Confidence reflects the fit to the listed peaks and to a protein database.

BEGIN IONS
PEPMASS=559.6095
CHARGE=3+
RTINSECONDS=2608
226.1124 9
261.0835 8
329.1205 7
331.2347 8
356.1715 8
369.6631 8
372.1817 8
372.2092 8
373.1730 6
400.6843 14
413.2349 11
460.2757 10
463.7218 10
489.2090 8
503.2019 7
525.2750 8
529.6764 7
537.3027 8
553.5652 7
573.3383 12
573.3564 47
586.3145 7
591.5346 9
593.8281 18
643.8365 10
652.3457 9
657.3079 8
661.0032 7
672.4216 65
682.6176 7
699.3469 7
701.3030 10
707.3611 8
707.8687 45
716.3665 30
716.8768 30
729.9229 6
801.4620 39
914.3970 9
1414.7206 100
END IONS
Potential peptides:
- [Carbamidomethyl]-GMQDKQMEVLEAIK	65%
- GM[Carbamidomethyl]QDKQMEVLEAIK	5%
Same sequence; the site is what is uncertain.
Precursor neutral mass: 1675.807 Da
Fragment ions, taking the likeliest candidate: 1414.72 y12-NH3, 672.42 y6, 573.36 y5, 707.87 y12-NH3 2+, 801.46 y7, 716.37 y12 2+, 413.23 internal-VLEA, 643.84 y11-NH3 2+, 460.28 y4, 652.35 y11 2+, 707.36 y12-H2O 2+, 331.23 y3, 503.20 b8 2+, 586.31 y10-NH3 2+, 373.17 b6 2+

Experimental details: Peptides were produced with trypsin as the protease.